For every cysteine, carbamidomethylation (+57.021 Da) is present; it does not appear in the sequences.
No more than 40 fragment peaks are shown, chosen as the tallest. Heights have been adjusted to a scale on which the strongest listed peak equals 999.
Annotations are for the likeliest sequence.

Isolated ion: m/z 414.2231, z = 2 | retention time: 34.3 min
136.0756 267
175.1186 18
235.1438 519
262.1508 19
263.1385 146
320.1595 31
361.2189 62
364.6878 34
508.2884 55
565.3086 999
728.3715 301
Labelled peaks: 175.1186 is y1; 262.1508 is y2; 361.2189 is y3; 508.2884 is y4; 565.3086 is y5; 728.3715 is y6; 364.6878 is y6 2+; 263.1385 is b2; 320.1595 is b3; 235.1438 is a2; 136.0756 is Y immonium
Best candidate: VYGFVSR
Confidence: 99%
Modified residues: none
Monoisotopic mass: 826.4337 Da
Error: -2.5 ppm
Share of listed intensity explained: 100%
Bonds covered: 6 of 6
Source protein: Receptor-type tyrosine-protein phosphatase alpha (PTPRA, P18433)
Species: Homo sapiens

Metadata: Material from Homo sapiens was analysed. Precursor fragmentation: HCD.